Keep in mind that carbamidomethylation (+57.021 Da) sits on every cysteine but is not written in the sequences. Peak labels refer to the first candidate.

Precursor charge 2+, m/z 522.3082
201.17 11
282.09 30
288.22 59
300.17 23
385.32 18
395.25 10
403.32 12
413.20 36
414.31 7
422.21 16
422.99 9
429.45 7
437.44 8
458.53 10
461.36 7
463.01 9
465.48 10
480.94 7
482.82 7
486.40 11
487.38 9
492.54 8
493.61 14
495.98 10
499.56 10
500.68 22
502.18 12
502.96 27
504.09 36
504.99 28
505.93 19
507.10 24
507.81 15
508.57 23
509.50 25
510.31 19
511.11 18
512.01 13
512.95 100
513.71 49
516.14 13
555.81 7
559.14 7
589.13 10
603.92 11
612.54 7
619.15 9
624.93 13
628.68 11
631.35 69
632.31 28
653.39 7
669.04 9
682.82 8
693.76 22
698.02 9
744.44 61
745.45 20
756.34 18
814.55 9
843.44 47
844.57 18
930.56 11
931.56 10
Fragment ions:
* 288.22 = y2
* 403.32 = y3
* 631.35 = y5
* 744.44 = y6
* 843.44 = y7
* 422.21 = y7^2
* 930.56 = y8
* 201.17 = b2
* 300.17 = b3
* 413.20 = b4
* 756.34 = b7
* 282.09 = b3-H2O
* 395.25 = b4-H2O
* 512.95 = precursor-H2O^2
* 414.31 = b4 isotope
* 632.31 = y5 isotope
* 745.45 = y6 isotope
* 844.57 = y7 isotope
Proposed sequence: ISVLLDDIR
Confidence: 99%
Mods: none
Formula: C46H82N12O15
Explained intensity: 47%
Cleavages seen: 6 of 8
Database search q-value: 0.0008
Source protein: Probable alanine--tRNA ligase, chloroplastic (KP509_20G012400, A0A8T2SG54)
Protein positions: 856-864
Stretches of unproven order: L5-D6, I8-R9

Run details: The sample material stems from Ceratopteris richardii. Sample details: run type: fraction series; material: frond extract; extract: native extract, size exclusion chromatography. For digestion, trypsin was used. Spectra were acquired on Orbitrap Fusion. Low-resolution MS/MS; allow 0.5 m/z on fragment masses.